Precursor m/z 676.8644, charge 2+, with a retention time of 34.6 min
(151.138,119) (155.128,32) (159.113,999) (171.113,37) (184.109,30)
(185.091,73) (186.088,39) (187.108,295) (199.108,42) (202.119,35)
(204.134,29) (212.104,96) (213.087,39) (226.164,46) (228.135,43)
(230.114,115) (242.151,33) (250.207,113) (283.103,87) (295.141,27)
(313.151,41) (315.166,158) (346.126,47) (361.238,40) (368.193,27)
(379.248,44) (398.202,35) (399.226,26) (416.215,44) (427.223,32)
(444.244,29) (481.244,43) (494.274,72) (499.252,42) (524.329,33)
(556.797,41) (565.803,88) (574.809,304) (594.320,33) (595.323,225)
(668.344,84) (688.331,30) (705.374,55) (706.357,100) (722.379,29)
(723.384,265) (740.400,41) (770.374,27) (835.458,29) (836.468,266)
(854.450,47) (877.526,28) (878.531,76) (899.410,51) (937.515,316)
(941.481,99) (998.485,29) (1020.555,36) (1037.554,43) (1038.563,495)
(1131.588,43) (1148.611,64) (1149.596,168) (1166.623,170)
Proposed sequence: SVQTTLQTDEVK(+4)
Confidence: very strong
Modified residues: a SILAC label on K12 | Monoisotopic mass: 1351.7133 Da | Error: +0.7 ppm | Intensity explained: 77% | Cleavages seen: 10 of 11 | Order not shown by the fragments: S1-V2
Peaks accounted for: 159.113 [a2], 1038.563 [y9], 937.515 [y8], 574.809 [y10-H2O++], 187.108 [b2], 836.468 [y7], 723.384 [y6], 595.323 [y5], 1166.623 [y10], 1149.596 [y10-NH3], 315.166 [b3], 151.138 [y1], 230.114 [QT internal], 250.207 [y2], 706.357 [y6-NH3], 212.104 [QT-H2O internal], 494.274 [y4], 1148.611 [y10-H2O], 705.374 [y6-H2O], 346.126 [TDE internal], 379.248 [y3], 416.215 [b4], 228.135 [VQ internal], 499.252 [b5-H2O], 740.400 [b7-H2O], 361.238 [y3-H2O], 1020.555 [y9-H2O], 398.202 [b4-H2O], 202.119 [QT-CO internal], 242.151 [LQ internal], 444.244 [QTTL internal]

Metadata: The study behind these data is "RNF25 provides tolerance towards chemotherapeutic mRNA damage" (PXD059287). Sample species: Homo sapiens. The sample: strain: HAP1; material: cells; dose: 5 µM; time: 4 hours; extract: diGly (ubiquitin remnant) peptide enrichment. The protease used was trypsin. Tandem mass spectra were obtained on Q Exactive Plus by means of HCD fragmentation.